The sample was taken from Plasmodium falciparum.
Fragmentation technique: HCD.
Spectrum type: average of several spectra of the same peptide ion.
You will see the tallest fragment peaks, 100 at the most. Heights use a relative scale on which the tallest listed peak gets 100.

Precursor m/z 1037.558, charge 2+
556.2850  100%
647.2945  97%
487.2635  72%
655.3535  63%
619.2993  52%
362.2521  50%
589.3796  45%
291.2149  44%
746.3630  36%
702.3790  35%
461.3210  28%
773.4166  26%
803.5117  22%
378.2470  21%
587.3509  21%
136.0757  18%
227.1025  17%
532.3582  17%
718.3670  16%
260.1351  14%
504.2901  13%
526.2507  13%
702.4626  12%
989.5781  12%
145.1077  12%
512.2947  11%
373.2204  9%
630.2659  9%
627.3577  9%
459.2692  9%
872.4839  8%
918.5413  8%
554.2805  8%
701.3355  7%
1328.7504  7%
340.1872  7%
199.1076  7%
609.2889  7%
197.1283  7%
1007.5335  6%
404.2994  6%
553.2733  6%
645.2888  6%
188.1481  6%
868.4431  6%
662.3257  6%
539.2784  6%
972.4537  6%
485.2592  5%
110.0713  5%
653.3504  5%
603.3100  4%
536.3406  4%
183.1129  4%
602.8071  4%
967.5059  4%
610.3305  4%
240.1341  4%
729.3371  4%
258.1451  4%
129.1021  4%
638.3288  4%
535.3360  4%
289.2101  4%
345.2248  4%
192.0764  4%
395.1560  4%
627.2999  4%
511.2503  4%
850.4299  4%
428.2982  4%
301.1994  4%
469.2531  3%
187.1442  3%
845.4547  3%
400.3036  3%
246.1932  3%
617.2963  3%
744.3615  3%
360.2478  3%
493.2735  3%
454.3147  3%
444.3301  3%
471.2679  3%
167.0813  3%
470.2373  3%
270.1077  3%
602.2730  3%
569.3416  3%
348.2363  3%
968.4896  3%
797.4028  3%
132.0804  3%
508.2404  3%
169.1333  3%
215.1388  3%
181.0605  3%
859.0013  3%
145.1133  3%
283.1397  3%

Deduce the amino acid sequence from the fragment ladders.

A precursor at m/z 1037.558 with charge 2+ means a neutral mass of 2073.101 Da.

y series, reading in from the C-terminus, initial value water plus a proton (19.018):
y1 291.2149: +272.1971 = K(+144.10)
y2 362.2521: +71.0372 = A
y3 461.3210: +99.0689 = V
y4 532.3582: +71.0372 = A
y5 589.3796: +57.0214 = G
y6 702.4626: +113.0830 = L/I
y7 803.5117: +101.0491 = T
y8 918.5413: +115.0296 = D
y9 989.5781: +71.0368 = A
y(n) 1328.7504: +339.1723 = a gap, left open
End of the y ladder to MH+: 745.36 = a gap, left open

b series, N-terminal end first, starting from the mass of a proton (1.007):
b1 260.1351: +259.1278 = D with the terminal +144.10
b2 373.2204: +113.0853 = L/I
b3 487.2635: +114.0431 = N
b(n) 647.2945: +160.0310 = a gap (could be C + G, in either order)
b(n) 746.3630: +99.0685 = V
b(n) 972.4537: +226.0907 = a gap (could be E + P, in either order)

From b 972.4537, y 989.5781 and the neutral mass: 113.08 = L/I

The steps fix [iTRAQ4plex]-DLN[gap 160.0310]V[gap 226.0907]LADTLGAVAK[iTRAQ4plex], where a mass stands for residues that they leave open. Each L may be isoleucine.

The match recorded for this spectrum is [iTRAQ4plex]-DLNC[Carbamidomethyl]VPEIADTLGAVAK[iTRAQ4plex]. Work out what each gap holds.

The gap of 160.0310 is C[Carbamidomethyl], calculated 160.031.
The gap of 226.0907 is PE, calculated 226.095.
Its calculated mass is 2073.102 Da, and the precursor gives 2073.101.

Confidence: secure, 99%
Labelled peaks:
291.2149  y1
362.2521  y2
461.3210  y3
532.3582  y4
589.3796  y5
702.4626  y6
803.5117  y7
918.5413  y8
989.5781  y9
1328.7504  y12
260.1351  b1
373.2204  b2
487.2635  b3
647.2945  b4
746.3630  b5
972.4537  b7
469.2531  b3-H2O
470.2373  b3-NH3
630.2659  b4-NH3
729.3371  b5-NH3
345.2248  a2
459.2692  a3
619.2993  a4
718.3670  a5
169.1333  internal-VP-CO
187.1442  internal-TL-CO
197.1283  internal-VP
199.1076  internal-PE-CO
215.1388  internal-TL
227.1025  internal-PE
340.1872  internal-PEI
526.2507  internal-PEIAD
627.2999  internal-PEIADT
145.1077  cleaved tag